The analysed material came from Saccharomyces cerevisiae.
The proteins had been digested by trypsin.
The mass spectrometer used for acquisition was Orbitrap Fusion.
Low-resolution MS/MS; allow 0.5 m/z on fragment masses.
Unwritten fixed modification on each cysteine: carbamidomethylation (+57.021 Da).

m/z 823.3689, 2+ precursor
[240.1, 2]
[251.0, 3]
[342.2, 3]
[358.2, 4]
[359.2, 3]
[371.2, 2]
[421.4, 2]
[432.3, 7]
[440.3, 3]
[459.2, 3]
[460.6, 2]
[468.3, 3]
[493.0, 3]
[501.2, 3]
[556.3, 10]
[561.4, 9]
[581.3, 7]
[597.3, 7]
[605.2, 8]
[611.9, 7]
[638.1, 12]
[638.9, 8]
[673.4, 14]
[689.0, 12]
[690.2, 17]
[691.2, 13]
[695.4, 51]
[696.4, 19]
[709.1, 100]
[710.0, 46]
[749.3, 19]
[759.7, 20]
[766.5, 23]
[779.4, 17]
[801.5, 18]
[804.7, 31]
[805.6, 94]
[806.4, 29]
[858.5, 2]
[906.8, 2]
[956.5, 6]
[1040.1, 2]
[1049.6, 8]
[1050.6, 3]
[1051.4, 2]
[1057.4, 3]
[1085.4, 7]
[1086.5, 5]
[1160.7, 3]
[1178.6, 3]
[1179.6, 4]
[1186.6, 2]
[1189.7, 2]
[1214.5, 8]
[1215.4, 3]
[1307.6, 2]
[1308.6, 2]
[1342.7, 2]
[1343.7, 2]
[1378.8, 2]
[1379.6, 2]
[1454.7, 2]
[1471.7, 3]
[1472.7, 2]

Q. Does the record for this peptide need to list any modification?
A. Yes. The peptide carries the following: cyclisation to pyroglutamate on the N-terminus.

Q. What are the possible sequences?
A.
- (-17.03)-QRAEETEEEEKER	99%

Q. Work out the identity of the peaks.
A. 432.3 = y3, 561.4 = y4, 1049.6 = y8, 1178.6 = y9, 1307.6 = y10, 1378.8 = y11, 468.3 = b4, 597.3 = b5, 956.5 = b8, 1085.4 = b9, 1214.5 = b10, 1342.7 = b11, 1471.7 = b12, 673.4 = y5-17, 801.5 = y6-18, 251.0 = b2-17, 1454.7 = b12-17, 240.1 = a2, 440.3 = a4, 690.2 = y5 or y11(2+), 1050.6 = y8 isotope, 1086.5 = b9 isotope, 1215.4 = b10 isotope, 1308.6 = y10 isotope, 1379.6 = y11 isotope, 1472.7 = b12 isotope

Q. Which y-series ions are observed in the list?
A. y3, y4, y8, y9, y10 and y11.